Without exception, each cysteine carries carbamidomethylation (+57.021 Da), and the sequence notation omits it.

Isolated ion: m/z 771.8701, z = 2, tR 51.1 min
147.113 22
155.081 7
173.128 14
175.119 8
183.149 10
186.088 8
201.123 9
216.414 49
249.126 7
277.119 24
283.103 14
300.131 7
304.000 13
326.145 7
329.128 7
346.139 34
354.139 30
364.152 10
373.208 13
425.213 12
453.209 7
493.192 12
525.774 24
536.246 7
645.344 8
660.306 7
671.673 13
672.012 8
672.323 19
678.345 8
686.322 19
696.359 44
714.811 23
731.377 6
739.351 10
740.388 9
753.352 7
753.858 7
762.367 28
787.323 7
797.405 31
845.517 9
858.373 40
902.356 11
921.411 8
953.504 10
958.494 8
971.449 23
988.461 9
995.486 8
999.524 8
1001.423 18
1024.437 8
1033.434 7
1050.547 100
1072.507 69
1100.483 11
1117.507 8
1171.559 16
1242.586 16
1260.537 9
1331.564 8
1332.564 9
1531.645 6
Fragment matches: [(147.113, "y(1)"), (346.139, "b(3)-18"), (364.152, "b(3)"), (373.208, "y(3)"), (493.192, "b(4)"), (525.774, "y(10)^2"), (678.345, "y(6)-18"), (696.359, "y(6)"), (797.405, "y(7)"), (953.504, "y(9)"), (1050.547, "y(10)")]
Top hit: DTFEPGVTPPEPEK (0.99)
PTMs: none
Monoisotopic mass: 1541.7250 Da
Precursor error: +0.4 ppm
Bonds covered: 7 of 13
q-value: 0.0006
Protein: AT-hook containing transcription factor 1 (AHCTF1, A0ABI0NZI5)
Position in protein: 1406-1419
Measured neutral mass: 1541.726 Da
Stretches of unproven order: D1-F3, G6-V7, P9-E11, P12-E13

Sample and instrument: The material is from Bos taurus. Conditions of this sample: material: testes parenchyma. Digestion: trypsin. These are HCD spectra acquired on Q Exactive.